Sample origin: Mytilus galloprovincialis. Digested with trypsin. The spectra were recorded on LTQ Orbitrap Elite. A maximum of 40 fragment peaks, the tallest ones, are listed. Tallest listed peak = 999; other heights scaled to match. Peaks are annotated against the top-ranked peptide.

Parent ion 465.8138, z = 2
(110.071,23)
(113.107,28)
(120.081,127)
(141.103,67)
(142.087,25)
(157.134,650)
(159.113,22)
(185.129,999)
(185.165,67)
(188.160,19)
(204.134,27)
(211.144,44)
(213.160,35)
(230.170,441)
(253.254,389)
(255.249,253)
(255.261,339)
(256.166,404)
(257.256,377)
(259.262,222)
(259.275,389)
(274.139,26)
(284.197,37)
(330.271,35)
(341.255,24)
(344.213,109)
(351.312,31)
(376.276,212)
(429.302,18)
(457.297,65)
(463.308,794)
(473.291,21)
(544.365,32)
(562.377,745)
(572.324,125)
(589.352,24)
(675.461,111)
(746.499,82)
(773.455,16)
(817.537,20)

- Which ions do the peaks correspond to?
  y1	376.276
y2	463.308
y3	562.377
y4	675.461
y5	746.499
y6	817.537
b2	185.129
b3	256.166
y3-H2O	544.365
a2	157.134
parent-NH3²⁺	457.297
IV-CO internal	185.165
IV internal	213.160
AIV internal	284.197
whole tag	230.170

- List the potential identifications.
  LAAIVSK(+229.16)
ID confidence: 99%